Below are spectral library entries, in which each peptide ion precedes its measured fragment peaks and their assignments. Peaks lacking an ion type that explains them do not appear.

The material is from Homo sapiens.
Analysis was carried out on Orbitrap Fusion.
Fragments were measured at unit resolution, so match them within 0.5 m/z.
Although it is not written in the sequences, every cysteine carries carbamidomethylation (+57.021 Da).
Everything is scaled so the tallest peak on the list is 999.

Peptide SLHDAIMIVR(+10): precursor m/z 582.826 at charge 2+
110.08  914 = Imm-H
173.13  319 = a2
183.24  76 = b2-H2O
185.16  364 = y1
266.09  80 = y2-H2O
284.17  56 = y2
320.18  170 = b3-H2O
338.12  171 = b3
379.27  46 = y3-H2O
397.31  74 = y3
453.19  134 = b4
482.71  668 = y8^2
524.30  81 = b5
528.29  181 = y4
637.33  44 = b6
641.49  173 = y5
642.39  66 = y5 13C
712.46  646 = y6
713.41  187 = y6 13C
827.51  999 = y7
828.47  420 = y7 13C
964.52  280 = y8
965.58  124 = y8 13C
Confidence in the match: firm, 99%